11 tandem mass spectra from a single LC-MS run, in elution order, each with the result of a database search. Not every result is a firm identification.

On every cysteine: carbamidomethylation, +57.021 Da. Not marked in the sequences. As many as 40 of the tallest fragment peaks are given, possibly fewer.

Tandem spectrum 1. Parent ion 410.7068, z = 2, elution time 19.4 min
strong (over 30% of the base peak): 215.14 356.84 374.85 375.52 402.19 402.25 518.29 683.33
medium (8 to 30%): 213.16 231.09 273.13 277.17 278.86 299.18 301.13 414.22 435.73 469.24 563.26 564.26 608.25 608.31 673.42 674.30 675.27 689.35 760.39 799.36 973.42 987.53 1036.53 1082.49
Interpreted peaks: no ion series assigned
Best candidate: no reliable match
Measured neutral mass: 819.399 Da

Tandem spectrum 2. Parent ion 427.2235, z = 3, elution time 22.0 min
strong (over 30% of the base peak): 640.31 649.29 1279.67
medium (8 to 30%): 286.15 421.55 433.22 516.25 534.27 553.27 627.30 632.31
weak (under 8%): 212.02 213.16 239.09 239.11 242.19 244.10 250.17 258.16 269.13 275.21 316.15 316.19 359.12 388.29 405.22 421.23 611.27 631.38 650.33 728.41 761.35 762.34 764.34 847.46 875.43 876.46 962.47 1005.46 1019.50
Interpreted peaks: no ion series assigned
Best candidate: unidentified
Measured neutral mass: 1278.649 Da

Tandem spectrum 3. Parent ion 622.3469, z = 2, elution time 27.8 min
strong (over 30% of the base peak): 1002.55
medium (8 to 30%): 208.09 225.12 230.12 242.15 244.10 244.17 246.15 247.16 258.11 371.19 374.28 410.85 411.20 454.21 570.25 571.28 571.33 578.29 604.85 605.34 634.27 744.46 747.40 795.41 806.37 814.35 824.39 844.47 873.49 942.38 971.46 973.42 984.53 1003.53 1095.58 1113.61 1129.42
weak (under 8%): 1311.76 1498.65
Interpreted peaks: 374.28 -> y3 +VKK | 744.46 -> y7 | 873.49 -> y8 +E | 1002.55 -> y9 +E | 242.15 -> b2 +LQ | 371.19 -> b3 +E | 571.33 -> y5-17 | 984.53 -> y9-18 | 225.12 -> b2-17
Best candidate: LQEEGVDVVKK [70%]
Measured neutral mass: 1242.679 Da

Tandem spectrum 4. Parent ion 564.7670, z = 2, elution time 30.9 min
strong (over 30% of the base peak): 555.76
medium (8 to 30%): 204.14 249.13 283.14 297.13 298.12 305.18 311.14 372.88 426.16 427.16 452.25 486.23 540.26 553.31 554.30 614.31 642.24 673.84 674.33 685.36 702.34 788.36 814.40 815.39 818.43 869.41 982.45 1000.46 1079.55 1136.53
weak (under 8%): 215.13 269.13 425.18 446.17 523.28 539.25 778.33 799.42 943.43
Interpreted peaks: no ion series assigned
Best candidate: unidentified
Measured neutral mass: 1127.519 Da

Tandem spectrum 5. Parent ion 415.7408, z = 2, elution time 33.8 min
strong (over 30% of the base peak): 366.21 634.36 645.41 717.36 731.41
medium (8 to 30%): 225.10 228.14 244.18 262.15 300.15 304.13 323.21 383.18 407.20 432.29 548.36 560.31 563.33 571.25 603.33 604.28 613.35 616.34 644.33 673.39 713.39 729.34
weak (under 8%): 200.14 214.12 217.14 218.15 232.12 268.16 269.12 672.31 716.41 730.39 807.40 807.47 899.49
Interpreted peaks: 218.15 -> y2 +AK | 432.29 -> y4 +TI | 563.33 -> y5 +M | 634.36 -> y6 +A | 731.41 -> y7 +P | 366.21 -> y7^2+ | 613.35 -> b6 | 616.34 -> y6-18 | 713.39 -> y7-18 | 304.13 -> internal-AMT
Best candidate: VPAMTIAK [80%]
Measured neutral mass: 829.467 Da

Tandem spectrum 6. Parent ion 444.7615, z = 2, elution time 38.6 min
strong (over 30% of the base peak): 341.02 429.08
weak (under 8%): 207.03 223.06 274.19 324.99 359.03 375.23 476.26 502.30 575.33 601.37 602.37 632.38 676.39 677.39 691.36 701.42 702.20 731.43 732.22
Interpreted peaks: 274.19 -> y2 +VR | 502.30 -> y4 +ID | 601.37 -> y5 +V
Best candidate: TSVVIDVR [75%]
Measured neutral mass: 887.508 Da

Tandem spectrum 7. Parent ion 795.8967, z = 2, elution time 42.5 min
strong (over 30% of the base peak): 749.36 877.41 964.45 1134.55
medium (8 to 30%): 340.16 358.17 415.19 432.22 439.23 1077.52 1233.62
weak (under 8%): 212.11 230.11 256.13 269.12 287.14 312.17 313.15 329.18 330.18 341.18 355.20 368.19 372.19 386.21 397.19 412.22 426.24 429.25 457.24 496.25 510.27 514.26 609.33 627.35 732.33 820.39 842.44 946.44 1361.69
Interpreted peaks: 432.22 -> y4 | 358.17 -> y3-17 | 415.19 -> y4-17 | 820.39 -> y7-17 | 877.41 -> y8-17 | 1361.69 -> y12-17
Best candidate: DPSRLQGLYEGEAR [30%]
Measured neutral mass: 1589.779 Da

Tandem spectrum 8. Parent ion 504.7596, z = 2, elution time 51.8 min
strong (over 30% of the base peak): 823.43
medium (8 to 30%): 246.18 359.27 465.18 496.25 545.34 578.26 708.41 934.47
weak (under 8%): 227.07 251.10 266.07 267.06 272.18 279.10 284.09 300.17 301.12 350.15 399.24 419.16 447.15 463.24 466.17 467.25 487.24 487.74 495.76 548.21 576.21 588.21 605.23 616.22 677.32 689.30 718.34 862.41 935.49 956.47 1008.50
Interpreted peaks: no ion series assigned
Best candidate: unassigned
Measured neutral mass: 1007.505 Da

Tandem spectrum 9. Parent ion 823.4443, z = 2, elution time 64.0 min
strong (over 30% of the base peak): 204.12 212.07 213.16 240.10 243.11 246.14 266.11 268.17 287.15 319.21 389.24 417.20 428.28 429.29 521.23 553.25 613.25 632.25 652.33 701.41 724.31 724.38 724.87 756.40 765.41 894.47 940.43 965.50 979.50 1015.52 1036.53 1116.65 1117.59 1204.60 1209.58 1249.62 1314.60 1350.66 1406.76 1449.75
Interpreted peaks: no ion series assigned
Best candidate: unassigned
Measured neutral mass: 1644.874 Da

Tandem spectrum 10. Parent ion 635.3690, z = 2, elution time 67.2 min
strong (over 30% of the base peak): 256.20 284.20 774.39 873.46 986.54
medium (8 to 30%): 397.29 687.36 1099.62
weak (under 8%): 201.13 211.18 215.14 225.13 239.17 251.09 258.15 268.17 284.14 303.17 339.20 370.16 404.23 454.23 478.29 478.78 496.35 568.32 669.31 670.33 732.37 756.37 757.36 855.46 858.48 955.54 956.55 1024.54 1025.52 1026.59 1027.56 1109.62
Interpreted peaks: no ion series assigned
Best candidate: unknown
Measured neutral mass: 1268.723 Da

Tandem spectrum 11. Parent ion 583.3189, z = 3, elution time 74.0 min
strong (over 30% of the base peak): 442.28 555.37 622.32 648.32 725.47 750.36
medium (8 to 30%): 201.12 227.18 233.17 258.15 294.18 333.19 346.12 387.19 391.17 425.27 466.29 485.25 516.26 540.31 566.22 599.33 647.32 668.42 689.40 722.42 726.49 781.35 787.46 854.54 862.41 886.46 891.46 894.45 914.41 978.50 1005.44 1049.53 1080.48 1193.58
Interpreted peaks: 442.28 -> y4 | 555.37 -> y5 +L | 725.47 -> y7 +GL | 781.35 -> b7 | 894.45 -> b8 +L | 1193.58 -> b11 +EGL
Best candidate: IQYSSAMLEGLLPGIR [75%]
Measured neutral mass: 1746.935 Da

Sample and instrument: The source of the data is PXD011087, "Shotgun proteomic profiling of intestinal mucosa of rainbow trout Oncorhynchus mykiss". The sample was sourced from Oncorhynchus mykiss. Sample conditions: material: posterior intestinal mucosa; treatment: mock exposure (sterile tryptic soya broth); time: 3 days post exposure; extract: FASP tryptic digest. The digesting enzyme was trypsin. The peptides were measured on TripleTOF 5600.